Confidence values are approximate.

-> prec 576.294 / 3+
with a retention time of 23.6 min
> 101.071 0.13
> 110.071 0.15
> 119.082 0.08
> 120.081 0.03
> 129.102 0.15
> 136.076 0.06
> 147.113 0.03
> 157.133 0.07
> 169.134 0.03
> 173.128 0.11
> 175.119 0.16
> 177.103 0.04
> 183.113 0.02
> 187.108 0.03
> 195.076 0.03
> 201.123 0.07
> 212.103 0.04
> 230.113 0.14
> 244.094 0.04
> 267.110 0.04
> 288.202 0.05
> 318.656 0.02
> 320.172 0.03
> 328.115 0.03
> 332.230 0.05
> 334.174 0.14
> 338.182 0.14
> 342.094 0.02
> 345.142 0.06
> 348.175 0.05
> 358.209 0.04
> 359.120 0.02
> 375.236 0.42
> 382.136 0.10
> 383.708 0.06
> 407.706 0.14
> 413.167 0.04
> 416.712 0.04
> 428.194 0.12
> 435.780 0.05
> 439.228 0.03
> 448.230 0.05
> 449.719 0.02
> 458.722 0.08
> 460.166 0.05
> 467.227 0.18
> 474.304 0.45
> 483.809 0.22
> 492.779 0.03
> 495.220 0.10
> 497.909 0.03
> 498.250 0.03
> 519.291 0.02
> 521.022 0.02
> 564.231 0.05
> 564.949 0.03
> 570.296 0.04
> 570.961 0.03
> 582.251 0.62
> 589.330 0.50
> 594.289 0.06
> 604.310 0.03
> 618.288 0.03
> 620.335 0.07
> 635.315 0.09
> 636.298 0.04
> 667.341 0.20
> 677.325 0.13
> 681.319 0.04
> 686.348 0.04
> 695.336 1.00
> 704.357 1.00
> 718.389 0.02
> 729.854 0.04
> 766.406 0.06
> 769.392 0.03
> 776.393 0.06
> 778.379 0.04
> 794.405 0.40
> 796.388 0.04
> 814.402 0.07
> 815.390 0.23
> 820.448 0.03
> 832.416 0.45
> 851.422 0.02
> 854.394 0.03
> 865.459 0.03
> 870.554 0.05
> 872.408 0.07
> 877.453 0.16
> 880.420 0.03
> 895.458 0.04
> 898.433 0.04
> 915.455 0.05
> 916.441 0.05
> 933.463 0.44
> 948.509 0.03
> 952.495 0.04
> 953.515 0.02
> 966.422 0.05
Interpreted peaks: imm Q = 101.071, imm H = 110.071, a2 = 173.128, y1 = 175.119, b2-18 = 183.113, int(VS) = 187.108, b2 = 201.123, int(TQ-18) = 212.103, int(TQ) = 230.113, int(QD) = 244.094, int(HE) = 267.110, y2 = 288.202, b3-18 = 320.172, b3 = 338.182, int(TQD) = 345.142, b6(2+) = 348.175, y3-17 = 358.209, int(QDD) = 359.120, y3 = 375.236, int(HED) = 382.136, y7-18(2+) = 407.706, y7(2+) = 416.712, b8-18(2+) = 439.228, b8(2+) = 448.230, y8-17(2+) = 458.722, int(TQDD) = 460.166, b4 = 467.227, y4 = 474.304, int(LHED) = 495.220, b5 = 582.251, y5 = 589.330, a6 = 667.341, b6-18 = 677.325, y6-18 = 686.348, b6 = 695.336, y6 = 704.357, a7 = 766.406, b7-18 = 776.393, b7 = 794.405, y7-18 = 814.402, y7-17 = 815.390, y7 = 832.416, b8 = 895.458, y8-18 = 915.455, y8-17 = 916.441, y8 = 933.463
Peptide matches:
1. SLHEDIVTQDDVSIR (99%)
Modified residues: none
Elemental formula: C72H119N21O28
Intensity explained: 75%
Backbone bonds with an ion: 13 of 14
Protein: Transcriptional regulator, DeoR family (Amuc_0468, B2UNT6)
Location: 64-78
Protein's organism: Akkermansia muciniphila
Precursor neutral mass: 1725.860 Da
Stretches of unproven order: S1-L2
Likely also present: GFAGSITSGSIR/2 at m/z 576.81, with y5 = 519.291, y6 = 620.335, y8 = 820.448, y10 = 948.509

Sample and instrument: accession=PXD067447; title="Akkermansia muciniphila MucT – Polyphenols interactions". The sample under study is from Akkermansia muciniphila ATCC BAA-835. Sample details: strain: MucT (ATCC BAA-835); material: cells; medium: basal medium; treatment: vehicle control; time: 21 h. Proteins were digested with trypsin. The spectra come from Orbitrap Exploris 480, and fragmentation was by HCD.